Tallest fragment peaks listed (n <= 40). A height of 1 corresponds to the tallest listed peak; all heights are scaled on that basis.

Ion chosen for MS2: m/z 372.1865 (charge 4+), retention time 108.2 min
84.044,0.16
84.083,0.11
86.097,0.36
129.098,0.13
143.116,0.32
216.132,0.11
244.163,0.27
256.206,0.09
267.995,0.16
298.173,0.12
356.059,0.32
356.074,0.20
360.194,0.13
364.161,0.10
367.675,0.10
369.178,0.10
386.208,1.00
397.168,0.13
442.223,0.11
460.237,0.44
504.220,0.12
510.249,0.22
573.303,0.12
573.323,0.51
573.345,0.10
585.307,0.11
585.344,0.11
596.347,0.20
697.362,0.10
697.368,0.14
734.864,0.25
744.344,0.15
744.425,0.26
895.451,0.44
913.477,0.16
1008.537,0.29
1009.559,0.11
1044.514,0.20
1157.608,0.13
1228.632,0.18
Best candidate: QEALMHADEVSKK
Estimated probability: 90%
PTMs: none | Monoisotopic mass: 1484.7293 Da | Mass error: -8.4 ppm | Intensity explained: 28% | Measured neutral mass: 1484.717 Da
Ion assignments: y5-17 = 573.323, y8-18 = 895.451, immonium L/I = 86.097, y9 = 1044.514, y11 = 1228.632, immonium E-18 = 84.044, y8 = 913.477, y10 = 1157.608, b9-18^2 = 504.220, b4 = 442.223

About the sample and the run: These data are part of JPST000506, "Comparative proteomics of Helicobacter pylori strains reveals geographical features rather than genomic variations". The study profiles the whole proteomes of 7 Helicobacter pylori strains by LC-MS/MS. It searches the data against a non-redundant tryptic peptide database built from 52 sequenced H. pylori genomes, so that strains without a sequenced genome can also be analysed. Strains are clustered by proteome profile and compared with genome-based clustering, and phosphorylation sites are identified. The sample: organism: Helicobacter pylori. Enzyme used for proteolysis: trypsin.